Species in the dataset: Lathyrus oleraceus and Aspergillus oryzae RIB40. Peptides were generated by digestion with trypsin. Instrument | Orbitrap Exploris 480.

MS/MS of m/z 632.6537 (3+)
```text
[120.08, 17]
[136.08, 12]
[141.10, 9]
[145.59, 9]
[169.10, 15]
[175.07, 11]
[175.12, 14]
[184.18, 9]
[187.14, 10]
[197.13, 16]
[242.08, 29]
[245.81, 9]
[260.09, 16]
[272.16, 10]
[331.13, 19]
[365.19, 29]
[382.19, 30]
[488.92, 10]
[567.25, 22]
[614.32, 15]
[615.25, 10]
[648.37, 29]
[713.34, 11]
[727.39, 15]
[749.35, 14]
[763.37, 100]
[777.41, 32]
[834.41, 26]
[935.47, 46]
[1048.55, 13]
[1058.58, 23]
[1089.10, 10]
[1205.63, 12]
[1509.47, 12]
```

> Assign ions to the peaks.
763.37 y6, 935.47 y8, 382.19 y6²⁺, 365.19 y2, 242.08 b3-H2O, 834.41 y7, 567.25 y4, 331.13 b4, 120.08 immonium F, 197.13 internal PV, 260.09 b3, 169.10 internal AP, 749.35 b8, 175.12 y1, 1048.55 y9, 175.07 a2, 272.16 internal TLG, 141.10 internal AP-CO

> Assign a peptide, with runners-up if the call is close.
{"DSGAFTLGVITAPVSDW(+3.99)R": "very likely, 90%"}

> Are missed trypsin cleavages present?
None were missed.

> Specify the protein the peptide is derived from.
Dipeptidyl peptidase 4 (dpp4, Q2UH35, Aspergillus oryzae), residues 631 to 648.